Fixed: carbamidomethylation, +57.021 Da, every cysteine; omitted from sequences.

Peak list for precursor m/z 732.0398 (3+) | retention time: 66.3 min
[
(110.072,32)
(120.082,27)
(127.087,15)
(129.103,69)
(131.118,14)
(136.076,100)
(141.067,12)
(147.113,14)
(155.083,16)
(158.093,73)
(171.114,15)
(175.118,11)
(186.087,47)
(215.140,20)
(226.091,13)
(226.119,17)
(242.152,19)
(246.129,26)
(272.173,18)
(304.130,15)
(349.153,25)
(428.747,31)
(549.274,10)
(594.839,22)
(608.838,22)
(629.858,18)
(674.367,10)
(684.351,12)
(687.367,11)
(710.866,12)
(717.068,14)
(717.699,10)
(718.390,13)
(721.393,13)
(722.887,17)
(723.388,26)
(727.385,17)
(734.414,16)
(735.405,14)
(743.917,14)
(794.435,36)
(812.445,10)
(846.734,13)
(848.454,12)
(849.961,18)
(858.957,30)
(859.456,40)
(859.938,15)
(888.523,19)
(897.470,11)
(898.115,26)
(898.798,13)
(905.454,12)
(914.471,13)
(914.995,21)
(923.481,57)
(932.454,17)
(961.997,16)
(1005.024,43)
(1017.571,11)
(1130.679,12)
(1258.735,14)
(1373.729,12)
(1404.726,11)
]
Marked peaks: 147.113 is y1 | 888.523 is y7 | 1017.571 is y8 | 1258.735 is y10 | 629.858 is y10^2+ | 1373.729 is y11 | 687.367 is y11^2+ | 743.917 is y12^2+ | 794.435 is y13^2+ | 858.957 is y14^2+ | 923.481 is y15^2+ | 1005.024 is y16^2+ | 186.087 is b2 | 349.153 is b3 | 129.103 is y1-H2O | 735.405 is y12-NH3^2+ | 849.961 is y14-H2O^2+ | 914.471 is y15-H2O^2+ | 158.093 is a2 | 215.140 is int. TL | 136.076 is imm. Y | 859.456 is y14^2+ isotope
Potential peptides:
1. NAYEETLDQLETIKRENK: 0.99
PTMs: none; Chemical formula: C93H152N26O35; Mass error: +2.8 ppm; Backbone bonds with an ion: 10 of 17; Source protein: Myosin heavy chain 3 (myh3, A0A803TQ84); Taxon: Anolis carolinensis; Stretches of unproven order: N1-A2, Q9-L10, T12-N17

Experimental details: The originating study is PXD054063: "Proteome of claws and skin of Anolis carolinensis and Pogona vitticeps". The study covers Anolis carolinensis and Pogona vitticeps. Experimental condition: material: back skin. Proteins were cut into peptides with trypsin. Instrument = Orbitrap Exploris 480; fragmentation = HCD.